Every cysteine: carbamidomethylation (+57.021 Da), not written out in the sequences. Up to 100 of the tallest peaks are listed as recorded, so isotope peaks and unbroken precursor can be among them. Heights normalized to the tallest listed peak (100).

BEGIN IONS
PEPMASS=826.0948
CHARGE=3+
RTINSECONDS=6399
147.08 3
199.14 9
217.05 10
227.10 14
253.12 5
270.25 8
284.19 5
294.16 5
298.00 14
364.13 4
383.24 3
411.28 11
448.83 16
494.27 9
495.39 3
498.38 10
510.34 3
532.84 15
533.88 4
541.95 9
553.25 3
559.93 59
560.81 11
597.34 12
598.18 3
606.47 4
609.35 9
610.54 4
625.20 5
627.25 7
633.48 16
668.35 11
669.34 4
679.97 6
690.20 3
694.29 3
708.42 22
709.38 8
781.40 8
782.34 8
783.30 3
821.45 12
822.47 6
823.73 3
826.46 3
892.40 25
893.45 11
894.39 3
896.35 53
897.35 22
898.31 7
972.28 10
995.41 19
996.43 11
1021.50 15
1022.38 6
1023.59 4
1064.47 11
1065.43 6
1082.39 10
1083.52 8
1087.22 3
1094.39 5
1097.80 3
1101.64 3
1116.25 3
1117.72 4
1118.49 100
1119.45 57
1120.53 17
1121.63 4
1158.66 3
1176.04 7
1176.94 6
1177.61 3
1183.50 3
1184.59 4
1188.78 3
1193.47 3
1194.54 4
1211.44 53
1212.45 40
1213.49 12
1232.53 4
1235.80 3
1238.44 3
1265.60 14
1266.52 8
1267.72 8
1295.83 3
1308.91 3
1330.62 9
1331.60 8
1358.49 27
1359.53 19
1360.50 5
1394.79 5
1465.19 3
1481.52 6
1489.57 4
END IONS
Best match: IRPADDIDVSEFPEAIVDSLFK (confidence 99%)
Modifications: none
Formula: C112H174N26O37
Taxon: Filifactor alocis
Observed mass: 2475.263 Da
Residues the ladder does not order: I1-R2, P3-D5, S19-L20
Fragment assignments: [(147.08, "y1+"), (253.12, "b2-NH3+"), (270.25, "b2+"), (294.16, "y2+"), (411.28, "y7++"), (448.83, "b8++"), (494.27, "y4+"), (495.39, "y4+ 13C"), (498.38, "b9++"), (541.95, "b10++"), (553.25, "b5+"), (559.93, "y10++"), (597.34, "b11-H2O++"), (609.35, "y5+"), (610.54, "y5+ 13C"), (633.48, "y11++"), (668.35, "b6+"), (669.34, "b6+ 13C"), (679.97, "b12++"), (690.20, "y6-H2O+"), (708.42, "y6+"), (709.38, "y6+ 13C"), (781.40, "b7+"), (821.45, "y7+"), (822.47, "y7+ 13C"), (892.40, "y8+"), (893.45, "y8+ 13C"), (896.35, "b8+"), (897.35, "b8+ 13C"), (995.41, "b9+"), (996.43, "b9+ 13C"), (1021.50, "y9+"), (1022.38, "y9+ 13C"), (1064.47, "b10-H2O+"), (1082.39, "b10+"), (1083.52, "b10+ 13C"), (1118.49, "y10+"), (1119.45, "y10+ 13C"), (1193.47, "b11-H2O+"), (1211.44, "b11+"), (1212.45, "b11+ 13C"), (1265.60, "y11+"), (1266.52, "y11+ 13C"), (1358.49, "b12+"), (1359.53, "b12+ 13C")]

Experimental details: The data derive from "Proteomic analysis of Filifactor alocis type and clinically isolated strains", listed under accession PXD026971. Derived from Filifactor alocis. Sample conditions: material: cells; medium: fastidious anaerobe agar; time: 3 days; extract: tryptic digest (PreOmics iST). Protein cleavage by trypsin. Spectra from Orbitrap Fusion, fragmentation method HCD. The fragment scans are low resolution (about ±0.5 m/z).